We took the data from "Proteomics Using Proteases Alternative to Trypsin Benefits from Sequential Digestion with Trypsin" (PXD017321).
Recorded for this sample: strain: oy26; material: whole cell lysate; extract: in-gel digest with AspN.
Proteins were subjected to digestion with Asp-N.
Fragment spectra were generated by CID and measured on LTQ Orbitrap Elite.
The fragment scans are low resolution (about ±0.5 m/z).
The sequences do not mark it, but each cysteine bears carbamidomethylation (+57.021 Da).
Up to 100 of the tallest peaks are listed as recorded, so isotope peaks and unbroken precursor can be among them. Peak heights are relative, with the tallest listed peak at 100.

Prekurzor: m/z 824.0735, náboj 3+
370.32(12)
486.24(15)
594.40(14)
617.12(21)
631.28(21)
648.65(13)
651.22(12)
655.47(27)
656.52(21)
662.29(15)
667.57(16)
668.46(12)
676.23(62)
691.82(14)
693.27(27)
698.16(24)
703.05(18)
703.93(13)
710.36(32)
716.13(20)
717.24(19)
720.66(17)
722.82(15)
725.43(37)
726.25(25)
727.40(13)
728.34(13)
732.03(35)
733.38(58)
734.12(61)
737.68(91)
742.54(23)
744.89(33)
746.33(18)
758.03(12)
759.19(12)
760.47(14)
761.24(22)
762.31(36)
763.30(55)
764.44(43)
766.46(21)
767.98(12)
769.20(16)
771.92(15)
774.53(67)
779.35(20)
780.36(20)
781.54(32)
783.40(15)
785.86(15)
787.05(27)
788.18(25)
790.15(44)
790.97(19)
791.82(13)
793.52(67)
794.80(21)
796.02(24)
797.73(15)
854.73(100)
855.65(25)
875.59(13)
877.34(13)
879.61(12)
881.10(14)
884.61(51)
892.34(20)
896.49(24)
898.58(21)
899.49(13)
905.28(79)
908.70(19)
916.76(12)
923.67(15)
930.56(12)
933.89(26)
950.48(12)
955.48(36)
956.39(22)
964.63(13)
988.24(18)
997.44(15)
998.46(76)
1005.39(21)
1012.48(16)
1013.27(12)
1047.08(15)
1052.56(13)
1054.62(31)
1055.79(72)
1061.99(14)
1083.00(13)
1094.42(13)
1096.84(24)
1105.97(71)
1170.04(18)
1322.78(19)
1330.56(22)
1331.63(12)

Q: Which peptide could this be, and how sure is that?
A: DAVKAAVNEGGKPLDLETGQDTQGG [0.99]

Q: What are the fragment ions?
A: [(854.73, "b17++"), (737.68, "b22+++"), (905.28, "b18++"), (1105.97, "b22++"), (676.23, "b14++"), (733.38, "b15++"), (763.30, "y8"), (790.15, "b16++"), (762.31, "y23+++"), (955.48, "b10"), (655.47, "b7"), (787.05, "y16++"), (1330.56, "y13"), (956.39, "b10 13C"), (898.58, "b9"), (1005.39, "y10"), (892.34, "y9"), (908.70, "y18++"), (746.33, "y8-NH3"), (1012.48, "b11"), (662.29, "y7"), (997.44, "b20++"), (899.49, "b9 13C"), (1331.63, "y13 13C")]

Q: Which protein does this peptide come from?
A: Brefeldin A resistance protein (bfr1, P41820), residues 831 to 855.

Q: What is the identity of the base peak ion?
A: The annotation at m/z 854.73 is b17++, which stands for the first 17 residues (DAVKAAVNEGGKPLDLE), charge 2+.